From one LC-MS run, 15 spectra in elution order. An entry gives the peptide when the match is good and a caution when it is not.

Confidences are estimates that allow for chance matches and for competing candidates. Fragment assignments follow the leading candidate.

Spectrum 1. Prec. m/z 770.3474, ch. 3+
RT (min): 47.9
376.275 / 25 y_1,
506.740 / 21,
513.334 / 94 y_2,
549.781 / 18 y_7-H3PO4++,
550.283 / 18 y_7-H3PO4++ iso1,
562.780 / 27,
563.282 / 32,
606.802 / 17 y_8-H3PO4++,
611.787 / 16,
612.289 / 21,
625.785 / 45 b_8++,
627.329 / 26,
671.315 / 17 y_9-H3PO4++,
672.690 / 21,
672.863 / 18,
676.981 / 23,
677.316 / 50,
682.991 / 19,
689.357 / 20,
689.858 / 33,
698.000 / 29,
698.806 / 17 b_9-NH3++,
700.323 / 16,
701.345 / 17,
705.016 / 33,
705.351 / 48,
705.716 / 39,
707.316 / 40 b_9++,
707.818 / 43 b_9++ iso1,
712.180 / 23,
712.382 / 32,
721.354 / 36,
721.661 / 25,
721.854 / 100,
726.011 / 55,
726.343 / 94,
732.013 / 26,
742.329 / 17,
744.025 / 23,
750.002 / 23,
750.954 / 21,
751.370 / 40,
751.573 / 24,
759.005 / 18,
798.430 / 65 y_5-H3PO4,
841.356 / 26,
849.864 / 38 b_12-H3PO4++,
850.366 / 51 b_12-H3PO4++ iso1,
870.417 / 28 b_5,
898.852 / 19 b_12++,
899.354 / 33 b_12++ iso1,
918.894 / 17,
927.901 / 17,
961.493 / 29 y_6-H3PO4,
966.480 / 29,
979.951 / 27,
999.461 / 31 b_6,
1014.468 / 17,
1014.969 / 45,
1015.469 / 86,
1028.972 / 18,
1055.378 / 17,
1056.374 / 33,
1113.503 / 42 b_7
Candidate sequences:
1) [TMT6plex]-NFSYEENHYST[Phospho]DHK[TMT6plex], probability 80%
2) [TMT6plex]-NFSYEENHYS[Phospho]TDHK[TMT6plex], probability 20%
Measured neutral mass: 2308.020 Da

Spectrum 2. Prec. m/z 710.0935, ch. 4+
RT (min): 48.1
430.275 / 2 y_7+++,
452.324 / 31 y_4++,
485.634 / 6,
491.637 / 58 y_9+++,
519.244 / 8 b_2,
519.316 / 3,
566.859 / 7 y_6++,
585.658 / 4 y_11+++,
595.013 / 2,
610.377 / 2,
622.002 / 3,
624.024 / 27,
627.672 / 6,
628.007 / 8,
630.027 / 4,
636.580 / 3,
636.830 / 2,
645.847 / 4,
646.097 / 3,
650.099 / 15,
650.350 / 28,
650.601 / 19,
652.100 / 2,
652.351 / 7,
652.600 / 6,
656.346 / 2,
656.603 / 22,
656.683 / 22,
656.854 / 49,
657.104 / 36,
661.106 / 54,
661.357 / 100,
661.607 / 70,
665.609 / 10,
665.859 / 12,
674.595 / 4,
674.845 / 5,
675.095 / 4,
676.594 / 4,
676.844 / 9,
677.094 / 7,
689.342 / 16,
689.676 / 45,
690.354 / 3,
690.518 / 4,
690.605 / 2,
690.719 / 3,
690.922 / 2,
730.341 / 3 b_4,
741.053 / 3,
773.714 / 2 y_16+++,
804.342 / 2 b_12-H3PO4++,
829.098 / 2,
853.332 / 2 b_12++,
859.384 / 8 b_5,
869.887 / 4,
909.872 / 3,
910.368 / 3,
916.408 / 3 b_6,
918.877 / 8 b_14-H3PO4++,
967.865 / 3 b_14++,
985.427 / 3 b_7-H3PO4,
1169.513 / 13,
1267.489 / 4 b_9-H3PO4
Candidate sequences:
1) [TMT6plex]-C[Carbamidomethyl]EPNEGS[Phospho]TT[Phospho]PSRNDGIK[TMT6plex]K[TMT6plex], probability 35%
2) [TMT6plex]-C[Carbamidomethyl]EPNEGS[Phospho]T[Phospho]TPSRNDGIK[TMT6plex]K[TMT6plex], probability 20%
3) [TMT6plex]-C[Carbamidomethyl]EPNEGST[Phospho]T[Phospho]PSRNDGIK[TMT6plex]K[TMT6plex], probability 15%
4) [TMT6plex]-C[Carbamidomethyl]EPNEGS[Phospho]TTPS[Phospho]RNDGIK[TMT6plex]K[TMT6plex], probability 15%
5) something unlisted, probability 15%
Measured neutral mass: 2836.345 Da

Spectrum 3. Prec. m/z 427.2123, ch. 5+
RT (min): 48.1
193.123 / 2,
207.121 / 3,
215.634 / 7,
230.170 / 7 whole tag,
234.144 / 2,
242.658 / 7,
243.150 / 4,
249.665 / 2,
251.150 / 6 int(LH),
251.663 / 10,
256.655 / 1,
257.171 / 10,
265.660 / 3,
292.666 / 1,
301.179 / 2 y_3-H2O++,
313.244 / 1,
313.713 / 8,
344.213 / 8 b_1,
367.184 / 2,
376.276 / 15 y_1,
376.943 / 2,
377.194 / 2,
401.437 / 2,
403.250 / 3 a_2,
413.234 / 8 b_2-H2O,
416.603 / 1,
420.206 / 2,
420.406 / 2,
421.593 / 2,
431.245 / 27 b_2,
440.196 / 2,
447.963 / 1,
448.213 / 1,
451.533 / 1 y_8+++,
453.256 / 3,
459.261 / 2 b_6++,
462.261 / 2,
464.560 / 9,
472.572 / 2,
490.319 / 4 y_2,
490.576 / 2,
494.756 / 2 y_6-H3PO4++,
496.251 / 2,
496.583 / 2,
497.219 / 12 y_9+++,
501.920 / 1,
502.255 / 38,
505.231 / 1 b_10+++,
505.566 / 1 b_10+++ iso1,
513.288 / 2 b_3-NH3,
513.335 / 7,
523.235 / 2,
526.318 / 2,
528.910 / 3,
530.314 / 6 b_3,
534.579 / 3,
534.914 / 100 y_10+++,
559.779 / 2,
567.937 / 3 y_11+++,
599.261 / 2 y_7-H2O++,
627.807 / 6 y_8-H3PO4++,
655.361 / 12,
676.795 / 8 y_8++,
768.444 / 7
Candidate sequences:
1) [TMT6plex]-NSVLHHEYS[Phospho]HENK[TMT6plex], probability 98%
Chemical formula: C84[13C]8H141N24[15N]2O30P | Calculated monoisotopic mass: 2131.0254 Da | Measured neutral mass: 2131.025 Da

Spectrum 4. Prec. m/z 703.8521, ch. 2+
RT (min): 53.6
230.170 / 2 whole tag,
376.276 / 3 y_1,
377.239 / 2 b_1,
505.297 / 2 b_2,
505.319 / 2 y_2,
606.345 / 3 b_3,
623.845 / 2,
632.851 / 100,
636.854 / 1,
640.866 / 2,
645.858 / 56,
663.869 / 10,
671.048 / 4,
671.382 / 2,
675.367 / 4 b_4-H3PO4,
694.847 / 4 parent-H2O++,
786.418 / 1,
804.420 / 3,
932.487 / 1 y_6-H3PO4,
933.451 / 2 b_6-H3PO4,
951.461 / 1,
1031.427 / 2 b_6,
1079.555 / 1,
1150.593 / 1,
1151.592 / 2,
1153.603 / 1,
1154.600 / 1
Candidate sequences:
1) [TMT6plex]-FQTS[Phospho]EEK[TMT6plex], probability 90%
Chemical formula: C53[13C]8H98N11[15N]2O22P | Calculated monoisotopic mass: 1405.6896 Da | Measured neutral mass: 1405.690 Da

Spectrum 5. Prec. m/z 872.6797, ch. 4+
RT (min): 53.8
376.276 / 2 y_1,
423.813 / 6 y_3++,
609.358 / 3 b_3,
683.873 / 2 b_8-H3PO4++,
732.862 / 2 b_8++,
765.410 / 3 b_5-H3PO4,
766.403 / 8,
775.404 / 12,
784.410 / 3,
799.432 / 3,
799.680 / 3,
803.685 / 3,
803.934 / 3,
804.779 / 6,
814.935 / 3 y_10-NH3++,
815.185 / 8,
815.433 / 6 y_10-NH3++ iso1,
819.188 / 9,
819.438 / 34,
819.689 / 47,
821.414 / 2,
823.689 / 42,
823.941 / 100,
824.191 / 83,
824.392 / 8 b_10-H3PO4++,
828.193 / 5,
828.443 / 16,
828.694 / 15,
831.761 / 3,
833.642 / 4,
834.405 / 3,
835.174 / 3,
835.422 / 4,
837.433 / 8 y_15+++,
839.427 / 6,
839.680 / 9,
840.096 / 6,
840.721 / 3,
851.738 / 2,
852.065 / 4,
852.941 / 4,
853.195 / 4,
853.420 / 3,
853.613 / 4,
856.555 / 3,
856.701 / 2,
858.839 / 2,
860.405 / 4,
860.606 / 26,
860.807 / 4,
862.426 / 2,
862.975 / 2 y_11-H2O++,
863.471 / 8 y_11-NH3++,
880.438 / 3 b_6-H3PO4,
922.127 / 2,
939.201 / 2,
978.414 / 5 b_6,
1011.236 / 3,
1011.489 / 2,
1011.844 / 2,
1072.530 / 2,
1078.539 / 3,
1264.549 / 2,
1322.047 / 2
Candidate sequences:
1) [TMT6plex]-EHIS[Phospho]SDK[TMT6plex]ENS[Phospho]PNNNNNNDLK[TMT6plex]K[TMT6plex], probability 60%
2) [TMT6plex]-EHISS[Phospho]DK[TMT6plex]ENS[Phospho]PNNNNNNDLK[TMT6plex]K[TMT6plex], probability 30%
Measured neutral mass: 3486.690 Da

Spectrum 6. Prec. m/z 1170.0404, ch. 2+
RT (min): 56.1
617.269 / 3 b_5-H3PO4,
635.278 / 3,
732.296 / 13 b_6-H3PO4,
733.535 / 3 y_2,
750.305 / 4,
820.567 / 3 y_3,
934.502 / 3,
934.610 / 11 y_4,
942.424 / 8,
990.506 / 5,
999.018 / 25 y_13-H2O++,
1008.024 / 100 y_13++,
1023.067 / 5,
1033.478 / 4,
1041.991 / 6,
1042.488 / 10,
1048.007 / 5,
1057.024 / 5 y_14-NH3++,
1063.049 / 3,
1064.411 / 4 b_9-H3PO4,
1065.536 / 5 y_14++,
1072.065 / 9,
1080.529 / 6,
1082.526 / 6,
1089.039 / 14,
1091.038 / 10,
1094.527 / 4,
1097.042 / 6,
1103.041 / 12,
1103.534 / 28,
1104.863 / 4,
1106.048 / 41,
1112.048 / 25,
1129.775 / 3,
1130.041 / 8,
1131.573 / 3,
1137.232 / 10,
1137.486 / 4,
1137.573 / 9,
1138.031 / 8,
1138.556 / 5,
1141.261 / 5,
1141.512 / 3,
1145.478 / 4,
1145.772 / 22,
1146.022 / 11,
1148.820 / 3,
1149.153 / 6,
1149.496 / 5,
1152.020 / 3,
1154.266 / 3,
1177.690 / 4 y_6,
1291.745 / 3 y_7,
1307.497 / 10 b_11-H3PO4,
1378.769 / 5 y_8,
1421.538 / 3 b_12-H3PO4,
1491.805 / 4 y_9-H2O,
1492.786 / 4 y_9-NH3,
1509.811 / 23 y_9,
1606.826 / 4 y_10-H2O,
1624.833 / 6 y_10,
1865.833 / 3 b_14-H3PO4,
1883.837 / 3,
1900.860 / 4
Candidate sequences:
1) [Acetyl]-S[Phospho]DFSRDMSNNENSK[TMT6plex]K[TMT6plex], probability 60%
2) [Acetyl]-SDFS[Phospho]RDMSNNENSK[TMT6plex]K[TMT6plex], probability 35%
Measured neutral mass: 2338.066 Da

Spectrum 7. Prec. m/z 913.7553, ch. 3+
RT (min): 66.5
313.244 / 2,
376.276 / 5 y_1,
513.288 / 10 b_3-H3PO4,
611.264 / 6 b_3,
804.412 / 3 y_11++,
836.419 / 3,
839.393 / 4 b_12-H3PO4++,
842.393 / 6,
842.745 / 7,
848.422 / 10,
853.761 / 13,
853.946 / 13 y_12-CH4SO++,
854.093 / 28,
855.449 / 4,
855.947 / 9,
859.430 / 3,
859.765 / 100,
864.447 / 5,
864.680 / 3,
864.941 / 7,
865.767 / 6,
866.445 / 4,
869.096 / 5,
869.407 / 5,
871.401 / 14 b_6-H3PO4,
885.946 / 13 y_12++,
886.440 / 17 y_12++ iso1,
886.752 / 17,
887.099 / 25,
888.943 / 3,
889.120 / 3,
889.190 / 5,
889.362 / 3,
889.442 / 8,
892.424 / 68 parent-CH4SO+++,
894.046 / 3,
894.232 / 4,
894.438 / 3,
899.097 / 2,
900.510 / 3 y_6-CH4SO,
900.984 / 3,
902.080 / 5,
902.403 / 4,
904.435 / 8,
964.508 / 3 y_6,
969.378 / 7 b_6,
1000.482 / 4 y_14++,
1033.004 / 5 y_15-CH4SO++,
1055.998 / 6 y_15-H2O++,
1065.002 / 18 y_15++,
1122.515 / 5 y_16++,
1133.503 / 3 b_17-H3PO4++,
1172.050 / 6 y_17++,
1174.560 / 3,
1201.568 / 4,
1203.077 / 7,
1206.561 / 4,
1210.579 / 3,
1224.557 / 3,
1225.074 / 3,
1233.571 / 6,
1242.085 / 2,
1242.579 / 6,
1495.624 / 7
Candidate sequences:
1) [TMT6plex]-S[Phospho]VDENDYIMRNENM[Oxidation]NNVK[TMT6plex], probability 90%
Chemical formula: C104[13C]8H182N29[15N]2O42PS2 | Calculated monoisotopic mass: 2738.2447 Da | Measured neutral mass: 2738.244 Da

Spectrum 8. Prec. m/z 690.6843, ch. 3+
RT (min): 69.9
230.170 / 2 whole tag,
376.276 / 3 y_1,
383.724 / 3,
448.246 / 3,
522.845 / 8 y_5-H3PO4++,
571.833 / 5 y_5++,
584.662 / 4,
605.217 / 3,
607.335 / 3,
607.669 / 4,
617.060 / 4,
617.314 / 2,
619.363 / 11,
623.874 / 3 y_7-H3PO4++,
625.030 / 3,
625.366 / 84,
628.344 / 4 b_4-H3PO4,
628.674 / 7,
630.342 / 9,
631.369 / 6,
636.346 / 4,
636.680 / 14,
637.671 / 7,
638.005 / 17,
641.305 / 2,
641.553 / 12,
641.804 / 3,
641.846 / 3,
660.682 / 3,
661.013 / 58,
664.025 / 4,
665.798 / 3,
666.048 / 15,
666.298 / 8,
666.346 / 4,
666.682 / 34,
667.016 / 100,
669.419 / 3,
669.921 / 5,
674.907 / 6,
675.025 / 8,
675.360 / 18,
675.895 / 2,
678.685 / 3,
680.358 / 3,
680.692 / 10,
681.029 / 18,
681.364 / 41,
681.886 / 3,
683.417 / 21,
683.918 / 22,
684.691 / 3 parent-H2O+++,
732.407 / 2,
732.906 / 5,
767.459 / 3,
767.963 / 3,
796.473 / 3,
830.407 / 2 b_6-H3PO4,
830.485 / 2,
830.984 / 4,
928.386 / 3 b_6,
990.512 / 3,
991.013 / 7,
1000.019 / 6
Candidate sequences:
1) [TMT6plex]-SLES[Phospho]SDIK[TMT6plex]S[Phospho]EK[TMT6plex], probability 65%
2) [TMT6plex]-S[Phospho]LESSDIK[TMT6plex]S[Phospho]EK[TMT6plex], probability 25%
Measured neutral mass: 2069.031 Da

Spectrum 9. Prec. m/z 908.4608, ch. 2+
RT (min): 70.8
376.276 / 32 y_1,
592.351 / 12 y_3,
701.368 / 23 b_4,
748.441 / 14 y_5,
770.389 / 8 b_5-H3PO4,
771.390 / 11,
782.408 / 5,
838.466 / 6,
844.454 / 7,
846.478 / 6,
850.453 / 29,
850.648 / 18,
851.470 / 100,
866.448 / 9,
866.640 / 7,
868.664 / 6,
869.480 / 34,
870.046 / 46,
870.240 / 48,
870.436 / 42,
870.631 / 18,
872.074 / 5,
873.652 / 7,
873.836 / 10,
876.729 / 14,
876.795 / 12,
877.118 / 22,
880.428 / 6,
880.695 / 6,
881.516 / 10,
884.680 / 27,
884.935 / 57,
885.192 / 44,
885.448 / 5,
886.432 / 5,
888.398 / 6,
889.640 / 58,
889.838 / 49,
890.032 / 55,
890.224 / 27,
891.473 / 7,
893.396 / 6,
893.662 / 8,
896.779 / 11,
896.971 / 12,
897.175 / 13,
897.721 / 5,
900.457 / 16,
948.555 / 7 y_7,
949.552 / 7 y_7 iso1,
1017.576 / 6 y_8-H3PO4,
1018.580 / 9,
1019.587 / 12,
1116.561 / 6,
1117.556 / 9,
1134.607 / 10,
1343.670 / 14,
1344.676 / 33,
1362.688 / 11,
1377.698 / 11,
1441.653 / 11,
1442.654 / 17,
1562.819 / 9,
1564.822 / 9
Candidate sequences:
1) [TMT6plex]-INEDS[Phospho]TVGVTDK[TMT6plex], probability 90%
Chemical formula: C68[13C]8H129N16[15N]2O30P | Calculated monoisotopic mass: 1814.9069 Da | Measured neutral mass: 1814.907 Da

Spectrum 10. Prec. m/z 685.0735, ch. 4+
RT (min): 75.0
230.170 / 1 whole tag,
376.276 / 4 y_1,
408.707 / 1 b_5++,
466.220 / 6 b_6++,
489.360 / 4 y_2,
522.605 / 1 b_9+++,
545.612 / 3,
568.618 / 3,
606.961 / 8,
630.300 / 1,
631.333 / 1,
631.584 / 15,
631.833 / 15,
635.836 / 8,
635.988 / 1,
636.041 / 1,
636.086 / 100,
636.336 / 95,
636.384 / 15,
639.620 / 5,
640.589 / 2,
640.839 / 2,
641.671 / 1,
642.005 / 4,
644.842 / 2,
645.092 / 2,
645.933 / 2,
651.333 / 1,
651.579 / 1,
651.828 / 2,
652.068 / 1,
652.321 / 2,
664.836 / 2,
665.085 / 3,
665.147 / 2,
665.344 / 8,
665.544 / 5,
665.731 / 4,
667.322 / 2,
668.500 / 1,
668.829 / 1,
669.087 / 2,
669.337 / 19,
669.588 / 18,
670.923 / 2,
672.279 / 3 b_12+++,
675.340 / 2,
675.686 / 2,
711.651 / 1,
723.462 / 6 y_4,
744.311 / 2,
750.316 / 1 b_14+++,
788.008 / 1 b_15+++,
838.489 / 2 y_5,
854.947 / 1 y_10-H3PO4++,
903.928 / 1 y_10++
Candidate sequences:
1) [TMT6plex]-GREEDDNK[TMT6plex]YS[Phospho]S[Phospho]DSFIK[TMT6plex], probability 75%
2) [TMT6plex]-GREEDDNK[TMT6plex]Y[Phospho]S[Phospho]SDSFIK[TMT6plex], probability 5%
3) [TMT6plex]-GREEDDNK[TMT6plex]Y[Phospho]SS[Phospho]DSFIK[TMT6plex], probability 5%
Measured neutral mass: 2736.265 Da

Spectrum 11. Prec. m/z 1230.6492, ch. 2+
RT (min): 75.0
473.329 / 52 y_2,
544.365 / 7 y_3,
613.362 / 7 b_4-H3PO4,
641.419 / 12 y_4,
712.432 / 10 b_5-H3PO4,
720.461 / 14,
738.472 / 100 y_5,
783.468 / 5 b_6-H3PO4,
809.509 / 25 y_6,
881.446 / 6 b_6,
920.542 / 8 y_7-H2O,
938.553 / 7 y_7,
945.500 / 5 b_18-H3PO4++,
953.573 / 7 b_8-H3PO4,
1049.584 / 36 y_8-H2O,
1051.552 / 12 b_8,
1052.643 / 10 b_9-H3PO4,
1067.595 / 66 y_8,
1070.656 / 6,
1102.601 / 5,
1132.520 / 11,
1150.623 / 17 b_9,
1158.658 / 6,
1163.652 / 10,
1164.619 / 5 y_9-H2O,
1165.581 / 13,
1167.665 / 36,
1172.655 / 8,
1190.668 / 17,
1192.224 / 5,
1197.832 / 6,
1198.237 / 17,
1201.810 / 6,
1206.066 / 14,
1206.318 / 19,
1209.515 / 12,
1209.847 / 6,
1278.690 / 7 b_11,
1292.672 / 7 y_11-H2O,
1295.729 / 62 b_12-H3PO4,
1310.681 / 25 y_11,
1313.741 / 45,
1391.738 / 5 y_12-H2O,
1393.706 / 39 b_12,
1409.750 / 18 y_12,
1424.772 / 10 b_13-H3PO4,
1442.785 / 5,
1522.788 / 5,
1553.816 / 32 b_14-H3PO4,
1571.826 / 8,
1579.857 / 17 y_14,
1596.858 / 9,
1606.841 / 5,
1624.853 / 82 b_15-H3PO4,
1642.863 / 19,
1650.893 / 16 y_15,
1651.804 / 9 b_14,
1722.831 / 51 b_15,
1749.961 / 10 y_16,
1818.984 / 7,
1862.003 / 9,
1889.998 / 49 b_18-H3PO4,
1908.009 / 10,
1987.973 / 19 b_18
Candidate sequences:
1) [TMT6plex]-RS[Phospho]ASVAGIVGADEEAPPAPK[TMT6plex], probability 85%
2) [TMT6plex]-RSAS[Phospho]VAGIVGADEEAPPAPK[TMT6plex], probability 10%
Chemical formula: C98[13C]8H177N26[15N]2O36P | Calculated monoisotopic mass: 2459.2827 Da | Measured neutral mass: 2459.284 Da

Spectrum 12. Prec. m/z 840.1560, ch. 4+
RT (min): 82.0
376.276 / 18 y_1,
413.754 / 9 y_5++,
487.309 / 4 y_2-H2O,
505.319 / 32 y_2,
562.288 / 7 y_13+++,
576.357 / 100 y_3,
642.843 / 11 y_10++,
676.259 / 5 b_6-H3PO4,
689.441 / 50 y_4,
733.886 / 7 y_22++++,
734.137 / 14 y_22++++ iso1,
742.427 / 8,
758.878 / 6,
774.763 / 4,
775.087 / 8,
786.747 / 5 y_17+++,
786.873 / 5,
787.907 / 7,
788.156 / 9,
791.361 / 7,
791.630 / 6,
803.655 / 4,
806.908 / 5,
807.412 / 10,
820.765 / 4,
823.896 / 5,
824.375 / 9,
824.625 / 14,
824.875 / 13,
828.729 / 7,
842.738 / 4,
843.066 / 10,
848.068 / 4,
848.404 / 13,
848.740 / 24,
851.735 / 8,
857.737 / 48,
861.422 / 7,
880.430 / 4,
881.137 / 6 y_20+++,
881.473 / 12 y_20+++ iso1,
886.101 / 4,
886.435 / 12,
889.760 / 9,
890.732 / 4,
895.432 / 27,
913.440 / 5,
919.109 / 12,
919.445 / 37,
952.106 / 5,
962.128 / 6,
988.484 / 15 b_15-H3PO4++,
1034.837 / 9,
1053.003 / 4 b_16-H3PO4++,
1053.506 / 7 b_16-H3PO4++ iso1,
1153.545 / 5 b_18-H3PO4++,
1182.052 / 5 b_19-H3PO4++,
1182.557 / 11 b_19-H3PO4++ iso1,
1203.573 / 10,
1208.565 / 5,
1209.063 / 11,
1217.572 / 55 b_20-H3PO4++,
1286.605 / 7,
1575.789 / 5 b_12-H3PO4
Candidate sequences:
1) [Acetyl]-SS[Phospho]EYQGLLNSK[TMT6plex]DREDESNGAHLAEK[TMT6plex], probability 60%
2) [Acetyl]-S[Phospho]SEYQGLLNSK[TMT6plex]DREDESNGAHLAEK[TMT6plex], probability 35%
3) [Acetyl]-SSEYQGLLNS[Phospho]K[TMT6plex]DREDESNGAHLAEK[TMT6plex], probability 5%
Measured neutral mass: 3356.595 Da

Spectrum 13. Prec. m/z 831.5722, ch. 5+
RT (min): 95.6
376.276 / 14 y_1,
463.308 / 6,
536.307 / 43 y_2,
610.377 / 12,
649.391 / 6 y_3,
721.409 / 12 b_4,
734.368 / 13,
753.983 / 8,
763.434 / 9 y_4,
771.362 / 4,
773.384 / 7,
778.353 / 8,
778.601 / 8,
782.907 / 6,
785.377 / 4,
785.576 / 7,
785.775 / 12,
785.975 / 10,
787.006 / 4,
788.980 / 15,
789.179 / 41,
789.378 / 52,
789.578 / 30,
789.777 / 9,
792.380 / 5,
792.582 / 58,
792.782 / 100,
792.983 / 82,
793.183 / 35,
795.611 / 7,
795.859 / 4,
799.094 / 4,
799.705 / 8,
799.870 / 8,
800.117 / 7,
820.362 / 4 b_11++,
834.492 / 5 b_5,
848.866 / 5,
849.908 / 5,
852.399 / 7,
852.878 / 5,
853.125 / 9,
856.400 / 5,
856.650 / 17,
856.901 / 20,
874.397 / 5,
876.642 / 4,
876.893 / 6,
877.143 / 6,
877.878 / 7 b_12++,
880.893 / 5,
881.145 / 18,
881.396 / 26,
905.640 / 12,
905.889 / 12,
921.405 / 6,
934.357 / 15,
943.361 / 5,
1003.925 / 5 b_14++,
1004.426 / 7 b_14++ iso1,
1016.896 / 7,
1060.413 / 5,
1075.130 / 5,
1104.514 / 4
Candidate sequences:
1) [TMT6plex]-QISYLC[Carbamidomethyl]DDYDHDHDHDVK[TMT6plex]S[Phospho]NIS[Phospho]DNLC[Carbamidomethyl]K[TMT6plex], probability 85%
2) something unlisted, probability 15%
Chemical formula: C161[13C]12H266N43[15N]3O64P2S2 | Calculated monoisotopic mass: 4152.8204 Da | Measured neutral mass: 4152.825 Da

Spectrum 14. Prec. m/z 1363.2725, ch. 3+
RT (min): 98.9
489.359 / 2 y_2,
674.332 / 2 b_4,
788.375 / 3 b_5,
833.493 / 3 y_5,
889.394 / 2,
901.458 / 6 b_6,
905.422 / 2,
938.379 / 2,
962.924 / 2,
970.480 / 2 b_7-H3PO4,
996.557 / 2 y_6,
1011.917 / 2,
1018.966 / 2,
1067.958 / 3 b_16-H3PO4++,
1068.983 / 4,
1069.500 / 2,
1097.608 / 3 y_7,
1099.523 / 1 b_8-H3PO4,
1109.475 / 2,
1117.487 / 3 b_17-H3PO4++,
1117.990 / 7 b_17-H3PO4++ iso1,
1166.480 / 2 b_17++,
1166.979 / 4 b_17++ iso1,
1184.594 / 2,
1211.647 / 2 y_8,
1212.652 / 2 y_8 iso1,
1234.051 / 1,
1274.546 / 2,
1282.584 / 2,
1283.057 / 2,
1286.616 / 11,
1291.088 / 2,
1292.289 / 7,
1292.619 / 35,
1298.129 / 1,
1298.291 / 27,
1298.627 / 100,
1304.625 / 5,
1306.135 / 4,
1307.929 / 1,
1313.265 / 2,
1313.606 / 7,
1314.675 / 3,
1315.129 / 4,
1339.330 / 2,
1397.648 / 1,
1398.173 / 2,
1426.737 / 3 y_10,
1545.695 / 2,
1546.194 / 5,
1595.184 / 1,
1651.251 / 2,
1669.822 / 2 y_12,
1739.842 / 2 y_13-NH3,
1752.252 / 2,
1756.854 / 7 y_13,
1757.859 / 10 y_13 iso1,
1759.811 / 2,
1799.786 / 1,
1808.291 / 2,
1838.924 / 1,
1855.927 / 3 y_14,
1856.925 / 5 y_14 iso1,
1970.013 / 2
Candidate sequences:
1) [TMT6plex]-NNSENIS[Phospho]ENS[Phospho]NEHNFIVSNENTNTYTNELK[TMT6plex], probability 90%
Chemical formula: C158[13C]8H259N45[15N]2O69P2 | Calculated monoisotopic mass: 4086.7887 Da | Measured neutral mass: 4086.796 Da

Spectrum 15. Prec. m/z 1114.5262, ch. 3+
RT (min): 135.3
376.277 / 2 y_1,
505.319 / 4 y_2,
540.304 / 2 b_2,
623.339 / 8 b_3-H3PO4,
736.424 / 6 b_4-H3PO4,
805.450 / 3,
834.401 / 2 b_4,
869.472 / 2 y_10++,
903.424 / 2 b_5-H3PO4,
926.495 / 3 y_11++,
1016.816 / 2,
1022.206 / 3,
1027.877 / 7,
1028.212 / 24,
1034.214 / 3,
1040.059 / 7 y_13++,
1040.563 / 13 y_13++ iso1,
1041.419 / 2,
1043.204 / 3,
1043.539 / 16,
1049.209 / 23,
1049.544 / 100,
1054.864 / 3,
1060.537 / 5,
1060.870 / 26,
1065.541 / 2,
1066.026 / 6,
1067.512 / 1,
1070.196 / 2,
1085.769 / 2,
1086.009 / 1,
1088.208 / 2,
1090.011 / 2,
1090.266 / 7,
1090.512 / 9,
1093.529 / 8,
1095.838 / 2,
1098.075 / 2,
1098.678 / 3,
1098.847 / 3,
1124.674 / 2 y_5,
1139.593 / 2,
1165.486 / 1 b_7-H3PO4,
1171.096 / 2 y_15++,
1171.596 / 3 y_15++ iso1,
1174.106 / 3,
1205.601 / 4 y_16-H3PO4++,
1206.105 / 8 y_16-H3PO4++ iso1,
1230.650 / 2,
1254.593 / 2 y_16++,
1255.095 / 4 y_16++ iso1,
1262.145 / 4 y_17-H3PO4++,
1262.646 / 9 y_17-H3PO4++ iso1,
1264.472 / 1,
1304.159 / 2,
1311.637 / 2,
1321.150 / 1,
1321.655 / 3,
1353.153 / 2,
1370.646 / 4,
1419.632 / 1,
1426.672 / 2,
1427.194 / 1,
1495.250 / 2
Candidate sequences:
1) [TMT6plex]-YFT[Phospho]LS[Phospho]M[Oxidation]DNINEQENIFK[TMT6plex]DEK[TMT6plex], probability 90%
Chemical formula: C133[13C]12H226N29[15N]3O51P2S | Calculated monoisotopic mass: 3340.5584 Da | Measured neutral mass: 3340.557 Da

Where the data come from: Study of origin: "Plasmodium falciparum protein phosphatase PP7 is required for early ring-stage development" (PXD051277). The sample was prepared from Plasmodium falciparum 3D7. Experimental condition: strain: 3D7 DiCre PP7-HA:loxP; material: schizonts (saponin-lysed parasite pellet); medium: RPMI 1640 with Albumax II in human erythrocytes; extract: SMOAC phosphopeptide enrichment, basic reversed-phase fractionation; tmt channels: vehicle (DMSO) vs rapamycin-induced PP7 disruption, 5 each; fraction: fraction 4. Protein cleavage by trypsin. Instrument and fragmentation method: Orbitrap Eclipse, CID.